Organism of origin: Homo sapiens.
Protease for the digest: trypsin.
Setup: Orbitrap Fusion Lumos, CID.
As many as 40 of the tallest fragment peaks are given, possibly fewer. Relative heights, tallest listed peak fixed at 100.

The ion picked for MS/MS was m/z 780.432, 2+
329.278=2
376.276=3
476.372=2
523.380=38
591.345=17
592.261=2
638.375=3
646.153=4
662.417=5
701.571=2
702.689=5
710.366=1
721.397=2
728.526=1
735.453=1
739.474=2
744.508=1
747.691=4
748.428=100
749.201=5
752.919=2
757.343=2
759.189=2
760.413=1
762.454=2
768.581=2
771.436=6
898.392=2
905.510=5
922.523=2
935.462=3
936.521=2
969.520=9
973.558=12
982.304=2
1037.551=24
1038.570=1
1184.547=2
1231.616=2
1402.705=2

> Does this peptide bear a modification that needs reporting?
Yes, record a TMT 6/10/11-plex tag on the N-terminus, oxidation on M6, deamidation on N7 and a TMT 6/10/11-plex tag on K9.

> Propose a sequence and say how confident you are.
{"(+229.16)-VFDAIM(+15.99)N(+0.98)FK(+229.16)": 0.99}

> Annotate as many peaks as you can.
376.28 → y1
591.35 → b3
638.38 → y3
748.43 → precursor-CH4SO(2+)
771.44 → precursor-H2O(2+)
922.52 → b6
969.52 → y6
1037.55 → b7
1038.57 → b7 M+1
1184.55 → b8
1231.62 → y8

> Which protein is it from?
Elongation factor 2 (EEF2, P13639), residues 300 to 308.

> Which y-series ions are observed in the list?
y1, y3, y6 and y8.

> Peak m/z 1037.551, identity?
What appears at m/z 1037.551 is b7, namely the first 7 residues (VFDAIMN), charge 1+.